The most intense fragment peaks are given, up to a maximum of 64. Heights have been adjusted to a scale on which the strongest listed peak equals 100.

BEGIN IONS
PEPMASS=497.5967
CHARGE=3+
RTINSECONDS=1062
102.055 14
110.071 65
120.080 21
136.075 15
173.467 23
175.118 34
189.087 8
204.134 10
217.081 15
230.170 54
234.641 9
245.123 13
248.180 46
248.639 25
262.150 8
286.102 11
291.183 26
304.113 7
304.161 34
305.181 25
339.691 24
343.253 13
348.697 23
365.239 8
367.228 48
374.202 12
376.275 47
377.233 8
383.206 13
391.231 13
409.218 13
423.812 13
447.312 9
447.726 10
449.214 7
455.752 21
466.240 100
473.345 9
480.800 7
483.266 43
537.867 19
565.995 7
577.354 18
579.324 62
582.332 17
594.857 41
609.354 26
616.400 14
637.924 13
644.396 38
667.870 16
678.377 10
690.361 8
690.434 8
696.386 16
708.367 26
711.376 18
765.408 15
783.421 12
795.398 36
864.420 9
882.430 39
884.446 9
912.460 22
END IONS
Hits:
- [TMT6plex]-HELSSELGFSR (0.99)
Mods: a TMT 6/10/11-plex tag on the N-terminus | Elemental formula: C62[13C]4H104N17[15N]O21 | Mass error: -3.0 ppm | Cleavages seen: 10 of 10 | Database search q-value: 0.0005 | Protein match: Sulfate adenylyltransferase (MET3, G0S120) | Protein positions: 502-512 | Taxon: Chaetomium thermophilum | Neutral mass: 1489.768 Da | Order not fixed by the main ion series: none
Ion assignments: imm(E) (102.055), imm(H) (110.071), imm(F) (120.080), y1 (175.118), SE-CO internal (189.087), SE internal (217.081), cleaved tag (230.170), y2-NH3 (245.123), b2^2 (248.639), y2 (262.150), SSE-H2O internal (286.102), SSE internal (304.113), b3^2 (305.181), b4-H2O^2 (339.691), b4^2 (348.697), b1 (367.228), b5-H2O^2 (383.206), y3 (409.218), b6-H2O^2 (447.726), y4-NH3 (449.214), y4 (466.240), y5 (579.324), b3 (609.354), b4-H2O (678.377), y6-H2O (690.361), b4 (696.386), y6 (708.367), b5-H2O (765.408), b5 (783.421), y7 (795.398), y8-H2O (864.420), y8 (882.430), b6 (912.460)

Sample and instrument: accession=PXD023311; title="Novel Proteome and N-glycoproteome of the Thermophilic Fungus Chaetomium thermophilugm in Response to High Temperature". Species sampled: Thermochaetoides thermophila. The sample: strain: CGMCC 3.17990; material: mycelium; medium: CCM medium; time: 3 days growth; temperature: 30, 50 and 55 °C mixed in one TMT set; fraction: 16. Enzyme: trypsin. Spectra from Q Exactive Plus, fragmentation method HCD.